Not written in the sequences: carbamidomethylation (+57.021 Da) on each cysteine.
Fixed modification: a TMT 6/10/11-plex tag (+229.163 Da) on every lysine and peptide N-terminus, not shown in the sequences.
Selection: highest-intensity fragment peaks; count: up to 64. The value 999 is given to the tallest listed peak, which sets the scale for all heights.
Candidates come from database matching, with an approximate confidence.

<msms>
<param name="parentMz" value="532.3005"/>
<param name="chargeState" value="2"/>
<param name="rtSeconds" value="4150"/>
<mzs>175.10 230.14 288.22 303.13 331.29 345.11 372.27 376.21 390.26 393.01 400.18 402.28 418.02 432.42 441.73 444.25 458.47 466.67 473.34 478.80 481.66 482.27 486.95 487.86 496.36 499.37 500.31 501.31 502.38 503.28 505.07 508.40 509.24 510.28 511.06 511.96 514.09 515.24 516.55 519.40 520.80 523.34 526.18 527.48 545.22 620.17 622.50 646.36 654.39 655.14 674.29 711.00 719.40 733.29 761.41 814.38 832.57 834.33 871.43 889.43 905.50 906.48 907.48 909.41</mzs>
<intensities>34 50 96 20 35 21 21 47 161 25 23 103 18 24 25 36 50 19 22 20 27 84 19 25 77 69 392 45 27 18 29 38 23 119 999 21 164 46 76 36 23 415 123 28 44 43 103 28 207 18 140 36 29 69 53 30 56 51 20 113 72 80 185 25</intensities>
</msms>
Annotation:
ion	m/z
prec-H2O++	523.34
y4	390.26
b4	674.29
b7	889.43
b6	832.57
b5	761.41
b3	545.22
y6	620.17
b2	444.25
b1	331.29
y1	175.10
b6-H2O	814.38
b7-H2O	871.43
Assignment: TITESAGR
Posterior probability: 0.99
Elemental formula: C41[13C]4H79N12[15N]O16; Monoisotopic mass: 1062.5872 Da; Precursor mass error: -0.7 ppm; Share of listed intensity explained: 23%; Bonds covered: 7 of 7; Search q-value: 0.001; From protein: Calcium load-activated calcium channel (Tmco1, Q5I0H4); Taxon: Rattus norvegicus; Observed mass: 1062.586 Da

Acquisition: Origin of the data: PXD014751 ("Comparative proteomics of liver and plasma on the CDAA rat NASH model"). The sample was taken from Rattus norvegicus. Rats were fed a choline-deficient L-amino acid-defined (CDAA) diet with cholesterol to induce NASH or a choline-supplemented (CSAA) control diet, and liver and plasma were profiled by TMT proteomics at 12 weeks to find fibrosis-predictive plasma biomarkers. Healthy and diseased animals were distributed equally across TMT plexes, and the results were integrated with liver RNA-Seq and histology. Conditions of this sample: strain: Han Wistar (RjHan:WI); time: 12 weeks on diet; diet: CDAA and CSAA animals mixed in one TMT plex. Proteolytic enzyme: trypsin. MS2 spectra: CID, acquired on Orbitrap Fusion Lumos. Expect fragment mass errors of up to 0.5 m/z.